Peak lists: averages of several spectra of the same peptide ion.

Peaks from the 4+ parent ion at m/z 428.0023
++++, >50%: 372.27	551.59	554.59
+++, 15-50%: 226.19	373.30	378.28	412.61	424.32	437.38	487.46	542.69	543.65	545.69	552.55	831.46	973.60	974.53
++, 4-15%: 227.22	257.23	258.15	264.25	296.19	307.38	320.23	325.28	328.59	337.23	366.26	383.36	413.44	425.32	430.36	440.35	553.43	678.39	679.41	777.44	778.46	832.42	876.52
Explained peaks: 372.27 (y3 +PQK), 973.60 (y8), 487.46 (y8^2), 226.19 (b2 +KP), 325.28 (b3 +V), 424.32 (b4 +V), 437.38 (b8^2), 554.59 (b10^2 +L(+6)D), 257.23 (y2-18), 258.15 (y2-17), 307.38 (b3-18), 373.30 (y3 iso1)
Call: KPVVLQAHL(+6)DMVPQK (prob. 99%)
Formula: C71[13C]6H131N21O20S
Cleavages seen: 7 of 14
From protein: Cytosol non-specific dipeptidase (pepD, P15288)
Protein positions: 69-83
Species: Escherichia coli

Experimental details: Sample species: Escherichia coli. MS/MS fragmentation: HCD. Fragment m/z values are accurate only to about 0.5.